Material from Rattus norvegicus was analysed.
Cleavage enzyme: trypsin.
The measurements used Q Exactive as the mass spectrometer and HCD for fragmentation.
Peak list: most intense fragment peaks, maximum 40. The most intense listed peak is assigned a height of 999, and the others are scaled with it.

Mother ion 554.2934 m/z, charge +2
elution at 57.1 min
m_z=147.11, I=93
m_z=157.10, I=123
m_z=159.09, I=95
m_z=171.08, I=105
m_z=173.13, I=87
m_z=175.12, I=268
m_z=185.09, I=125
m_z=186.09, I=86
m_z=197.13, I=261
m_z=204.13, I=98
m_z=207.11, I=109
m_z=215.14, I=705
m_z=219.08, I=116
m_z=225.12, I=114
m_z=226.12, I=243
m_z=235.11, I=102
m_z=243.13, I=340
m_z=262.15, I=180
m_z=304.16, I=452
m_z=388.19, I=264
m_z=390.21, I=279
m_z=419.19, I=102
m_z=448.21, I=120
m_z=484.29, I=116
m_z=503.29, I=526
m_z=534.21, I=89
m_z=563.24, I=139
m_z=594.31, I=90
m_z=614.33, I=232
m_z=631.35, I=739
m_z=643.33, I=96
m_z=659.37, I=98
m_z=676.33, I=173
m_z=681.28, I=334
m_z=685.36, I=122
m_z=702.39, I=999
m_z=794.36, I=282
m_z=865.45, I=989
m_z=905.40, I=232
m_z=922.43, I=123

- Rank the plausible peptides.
  ELYAQLQSR
Estimated confidence: 99%

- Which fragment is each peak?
  175.12 y1, 207.11 YA-28 internal, 215.14 a2, 225.12 b2-18, 235.11 YA internal, 243.13 b2, 262.15 y2, 388.19 b3-18, 390.21 y3, 503.29 y4, 614.33 y5-17, 631.35 y5, 685.36 y6-17, 702.39 y6, 865.45 y7
Likely also present: SPQIFDDER (2+), giving 185.09 b2, 304.16 y2, 419.19 y3, 534.21 y4, 681.28 y5, 794.36 y6